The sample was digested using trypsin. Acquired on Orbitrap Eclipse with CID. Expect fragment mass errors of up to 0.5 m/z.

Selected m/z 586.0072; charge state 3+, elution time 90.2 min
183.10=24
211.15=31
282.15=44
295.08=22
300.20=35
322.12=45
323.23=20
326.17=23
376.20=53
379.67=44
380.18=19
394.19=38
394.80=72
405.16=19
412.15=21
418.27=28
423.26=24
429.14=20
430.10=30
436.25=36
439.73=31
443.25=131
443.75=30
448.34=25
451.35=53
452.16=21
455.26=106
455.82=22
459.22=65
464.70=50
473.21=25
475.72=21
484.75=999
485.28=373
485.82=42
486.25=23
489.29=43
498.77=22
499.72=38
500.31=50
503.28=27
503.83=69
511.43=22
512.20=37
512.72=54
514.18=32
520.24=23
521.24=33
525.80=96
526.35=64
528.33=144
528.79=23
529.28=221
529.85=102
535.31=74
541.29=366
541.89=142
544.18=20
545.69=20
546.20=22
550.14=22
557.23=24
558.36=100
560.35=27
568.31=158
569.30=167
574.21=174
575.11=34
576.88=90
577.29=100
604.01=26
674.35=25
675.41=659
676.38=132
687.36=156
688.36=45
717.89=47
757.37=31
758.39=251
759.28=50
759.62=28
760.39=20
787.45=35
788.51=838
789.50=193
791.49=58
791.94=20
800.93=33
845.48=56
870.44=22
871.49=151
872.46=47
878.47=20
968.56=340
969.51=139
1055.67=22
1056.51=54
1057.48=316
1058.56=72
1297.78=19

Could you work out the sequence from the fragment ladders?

The precursor at m/z 586.0072, charge 3+, has a neutral mass of 1755.000 Da.

Starting from water plus a proton (19.018), the y series reads from the C-terminus:
y2 322.12: +303.10 = tentatively F + R, or M(+15.99) + R, order unknown
y3 459.22: +137.10 = H
y4 574.21: +114.99 = D
y5 687.36: +113.15 = L/I
y6 758.39: +71.03 = A
y7 871.49: +113.10 = L/I
y8 968.56: +97.07 = P
Beyond the last y ion, up to the whole peptide (MH+): 787.45 = a gap that this step does not resolve

Series: b; read from: N-terminus; start: a proton (1.007):
b1 418.27: +417.26 = L/I with the terminal +304.21
b2 489.29: +71.02 = A
b3 560.35: +71.06 = A
b4 675.41: +115.06 = D
b5 788.51: +113.10 = L/I
b(n) 1297.78: +509.27 = a gap that this step does not resolve
What remains between the final b ion and the whole peptide (MH+, less water)? 440.22 = a gap that this step does not resolve

From these steps alone: [+304.2071]-LAADLPLALDH<303.10>. Mass does not tell L from I, so L stands for either.

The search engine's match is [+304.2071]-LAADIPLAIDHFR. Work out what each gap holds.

- FR: calculated 303.170, observed 303.10
Its calculated mass is 1755.000 Da, and the precursor gives 1755.000.

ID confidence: 99%
Peak assignments: 484.75 (y(8)++), 788.51 (b(5)), 675.41 (b(4)), 541.29 (y(9)++), 968.56 (y(8)), 758.39 (y(6)), 789.50 (b(5) M+1), 574.21 (y(4)), 687.36 (y(5)), 871.49 (y(7)), 969.51 (y(8) M+1), 676.38 (b(4) M+1), 443.25 (b(6)++), 535.31 (b(8)++), 459.22 (y(3)), 791.49 (b(12)++), 759.28 (y(6) M+1), 872.46 (y(7) M+1), 717.89 (b(11)++), 322.12 (y(2)), 688.36 (y(5) M+1), 379.67 (y(6)++), 489.29 (b(2)), 436.25 (y(7)++), 575.11 (y(4) M+1), 418.27 (b(1)), 560.35 (b(3)), 557.23 (y(4)-NH3), 1297.78 (b(10))